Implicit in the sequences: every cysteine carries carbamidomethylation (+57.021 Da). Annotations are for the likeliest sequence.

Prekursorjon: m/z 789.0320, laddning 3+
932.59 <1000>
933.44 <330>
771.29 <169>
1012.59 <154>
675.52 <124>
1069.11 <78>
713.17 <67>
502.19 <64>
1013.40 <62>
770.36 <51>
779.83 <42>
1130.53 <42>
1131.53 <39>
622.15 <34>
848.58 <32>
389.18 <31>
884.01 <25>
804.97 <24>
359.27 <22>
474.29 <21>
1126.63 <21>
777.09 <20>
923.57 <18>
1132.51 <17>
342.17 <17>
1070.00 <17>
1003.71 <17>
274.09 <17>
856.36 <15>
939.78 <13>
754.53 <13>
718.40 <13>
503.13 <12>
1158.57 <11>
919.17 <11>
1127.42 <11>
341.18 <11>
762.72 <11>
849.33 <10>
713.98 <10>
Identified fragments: 804.97 y15^2, 884.01 y17^2, 932.59 y18^2, 622.15 y18^3, 1012.59 y19^2, 675.52 y19^3, 1069.11 y20^2, 713.17 y20^3, 1126.63 y21^2, 502.19 b4, 474.29 a4, 503.13 b4 M+1
Leading candidate: LDLCPASTDAASCHYTDLAGVK
Probability correct: 0.90
Other contenders: none found
Elemental formula: C99H157N27O36S2 | Calculated monoisotopic mass: 2364.0726 Da | Mass error: +0.7 ppm | Intensity explained: 60% | Bonds covered: 6 of 21 | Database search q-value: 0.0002 | Protein match: SRCR domain-containing protein (CHLRE_02g099350v5, A0A2K3E279) | Protein positions: 632-653 | Organism: Chlamydomonas reinhardtii | Observed mass: 2364.074 Da

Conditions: The origin of the sample is Chlamydomonas reinhardtii. Digested with trypsin. Low-resolution MS/MS; allow 0.5 m/z on fragment masses.